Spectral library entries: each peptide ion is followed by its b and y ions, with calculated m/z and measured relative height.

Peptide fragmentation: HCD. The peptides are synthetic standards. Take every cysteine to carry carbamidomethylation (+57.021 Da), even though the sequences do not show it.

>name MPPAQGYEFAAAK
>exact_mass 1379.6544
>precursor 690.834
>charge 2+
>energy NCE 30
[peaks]
mz: 147.113; abundance: 13; ann: y1
mz: 218.150; abundance: 6; ann: y2
mz: 229.101; abundance: 12; ann: b2
mz: 289.187; abundance: 3; ann: y3
mz: 326.153; abundance: 3; ann: b3
mz: 360.224; abundance: 2; ann: y4
mz: 507.293; abundance: 3; ann: y5
mz: 525.249; abundance: 3; ann: b5
mz: 576.788; abundance: 18; ann: y11++
mz: 625.314; abundance: 100; ann: y12++
mz: 636.335; abundance: 3; ann: y6
mz: 856.420; abundance: 15; ann: y8
mz: 984.479; abundance: 7; ann: y9
mz: 1055.516; abundance: 11; ann: y10
mz: 1152.568; abundance: 71; ann: y11
mz: 1249.621; abundance: 3; ann: y12
END

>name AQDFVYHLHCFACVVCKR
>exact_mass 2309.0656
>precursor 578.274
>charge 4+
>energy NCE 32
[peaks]
mz: 175.119; abundance: 65; ann: y1
mz: 200.103; abundance: 72; ann: b2
mz: 281.660; abundance: 7; ann: y4++
mz: 303.214; abundance: 8; ann: y2
mz: 315.130; abundance: 29; ann: b3
mz: 331.194; abundance: 10; ann: y5++
mz: 411.210; abundance: 19; ann: y6++
mz: 446.207; abundance: 15; ann: y10+++
mz: 463.245; abundance: 48; ann: y3
mz: 520.262; abundance: 10; ann: y8++
mz: 529.588; abundance: 26; ann: y12+++
mz: 562.313; abundance: 70; ann: y4
mz: 583.943; abundance: 54; ann: y13+++
mz: 600.278; abundance: 38; ann: y9++
mz: 616.965; abundance: 40; ann: y14+++
mz: 661.381; abundance: 37; ann: y5
mz: 665.988; abundance: 39; ann: y15+++
mz: 668.807; abundance: 59; ann: y10++
mz: 704.331; abundance: 100; ann: y16+++
mz: 725.349; abundance: 63; ann: y11++
mz: 793.879; abundance: 63; ann: y12++
mz: 821.412; abundance: 74; ann: y6
mz: 875.410; abundance: 97; ann: y13++
mz: 892.449; abundance: 47; ann: y7
mz: 924.945; abundance: 28; ann: y14++
mz: 974.473; abundance: 6; ann: b8
mz: 1039.518; abundance: 26; ann: y8
mz: 1199.548; abundance: 24; ann: y9
mz: 1336.607; abundance: 9; ann: y10
END

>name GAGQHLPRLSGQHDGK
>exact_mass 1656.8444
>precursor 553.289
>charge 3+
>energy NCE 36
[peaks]
mz: 129.066; abundance: 50; ann: b2
mz: 147.113; abundance: 83; ann: y1
mz: 186.087; abundance: 33; ann: b3
mz: 204.134; abundance: 100; ann: y2
mz: 314.146; abundance: 7; ann: b4
mz: 319.161; abundance: 43; ann: y3
mz: 451.205; abundance: 23; ann: b5
mz: 456.220; abundance: 20; ann: y4
mz: 499.262; abundance: 7; ann: y9++
mz: 547.789; abundance: 100; ann: y10++
mz: 564.289; abundance: 27; ann: b6
mz: 601.823; abundance: 23; ann: b12++
mz: 604.331; abundance: 63; ann: y11++
mz: 672.860; abundance: 47; ann: y12++
mz: 727.866; abundance: 20; ann: b14++
mz: 756.377; abundance: 7; ann: b15++
mz: 765.400; abundance: 33; ann: y14++
mz: 1074.580; abundance: 7; ann: b11
mz: 1094.570; abundance: 30; ann: y10
END

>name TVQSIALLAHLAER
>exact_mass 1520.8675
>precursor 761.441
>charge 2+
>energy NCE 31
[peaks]
mz: 175.119; abundance: 11; ann: y1
mz: 201.123; abundance: 24; ann: b2
mz: 304.162; abundance: 4; ann: y2
mz: 329.182; abundance: 25; ann: b3
mz: 375.199; abundance: 12; ann: y3
mz: 405.235; abundance: 1; ann: y7++
mz: 416.214; abundance: 19; ann: b4
mz: 461.777; abundance: 2; ann: y8++
mz: 488.283; abundance: 12; ann: y4
mz: 497.296; abundance: 5; ann: y9++
mz: 529.298; abundance: 4; ann: b5
mz: 553.838; abundance: 3; ann: y10++
mz: 597.354; abundance: 8; ann: y11++
mz: 600.335; abundance: 9; ann: b6
mz: 625.342; abundance: 32; ann: y5
mz: 661.383; abundance: 29; ann: y12++
mz: 696.379; abundance: 54; ann: y6
mz: 710.917; abundance: 3; ann: y13++
mz: 713.419; abundance: 4; ann: b7
mz: 809.463; abundance: 50; ann: y7
mz: 922.547; abundance: 48; ann: y8
mz: 993.584; abundance: 100; ann: y9
mz: 1034.599; abundance: 3; ann: b10
mz: 1106.668; abundance: 19; ann: y10
mz: 1147.683; abundance: 2; ann: b11
mz: 1193.700; abundance: 39; ann: y11
mz: 1321.759; abundance: 17; ann: y12
END

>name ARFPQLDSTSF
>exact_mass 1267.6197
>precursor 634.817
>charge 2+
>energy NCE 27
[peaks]
mz: 166.086; abundance: 70; ann: y1
mz: 228.146; abundance: 13; ann: b2
mz: 253.118; abundance: 100; ann: y2
mz: 300.666; abundance: 5; ann: b5++
mz: 354.166; abundance: 9; ann: y3
mz: 357.208; abundance: 6; ann: b6++
mz: 375.214; abundance: 16; ann: b3
mz: 414.722; abundance: 20; ann: b7++
mz: 441.198; abundance: 3; ann: y4
mz: 458.238; abundance: 12; ann: b8++
mz: 508.762; abundance: 8; ann: b9++
mz: 552.278; abundance: 6; ann: b10++
mz: 600.325; abundance: 44; ann: b5
mz: 669.309; abundance: 5; ann: y6
mz: 713.409; abundance: 47; ann: b6
mz: 828.436; abundance: 77; ann: b7
mz: 894.420; abundance: 8; ann: y8
mz: 915.468; abundance: 48; ann: b8
mz: 1016.516; abundance: 92; ann: b9
mz: 1041.489; abundance: 9; ann: y9
mz: 1103.548; abundance: 46; ann: b10
END

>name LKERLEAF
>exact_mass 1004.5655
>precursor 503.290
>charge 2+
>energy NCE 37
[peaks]
mz: 166.086; abundance: 65; ann: y1
mz: 237.123; abundance: 13; ann: y2
mz: 242.186; abundance: 5; ann: b2
mz: 264.169; abundance: 2; ann: b4++
mz: 320.711; abundance: 2; ann: b5++
mz: 385.232; abundance: 6; ann: b6++
mz: 420.751; abundance: 4; ann: b7++
mz: 446.748; abundance: 19; ann: y7++
mz: 527.330; abundance: 10; ann: b4
mz: 635.351; abundance: 16; ann: y5
mz: 640.414; abundance: 2; ann: b5
mz: 764.394; abundance: 100; ann: y6
mz: 769.457; abundance: 34; ann: b6
mz: 840.494; abundance: 16; ann: b7
mz: 892.489; abundance: 46; ann: y7
END

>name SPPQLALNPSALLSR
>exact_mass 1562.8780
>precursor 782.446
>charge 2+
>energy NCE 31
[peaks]
mz: 175.119; abundance: 5; ann: y1
mz: 185.092; abundance: 59; ann: b2
mz: 262.151; abundance: 7; ann: y2
mz: 282.145; abundance: 10; ann: b3
mz: 375.235; abundance: 7; ann: y3
mz: 410.203; abundance: 26; ann: b4
mz: 488.319; abundance: 5; ann: y4
mz: 523.287; abundance: 32; ann: b5
mz: 559.356; abundance: 3; ann: y5
mz: 594.325; abundance: 26; ann: b6
mz: 641.878; abundance: 1; ann: y12++
mz: 646.388; abundance: 3; ann: y6
mz: 690.404; abundance: 39; ann: y13++
mz: 707.409; abundance: 15; ann: b7
mz: 738.930; abundance: 100; ann: y14++
mz: 743.441; abundance: 81; ann: y7
mz: 821.452; abundance: 9; ann: b8
mz: 857.484; abundance: 52; ann: y8
mz: 970.568; abundance: 45; ann: y9
mz: 1041.605; abundance: 58; ann: y10
mz: 1154.689; abundance: 29; ann: y11
mz: 1282.748; abundance: 13; ann: y12
mz: 1379.801; abundance: 75; ann: y13
END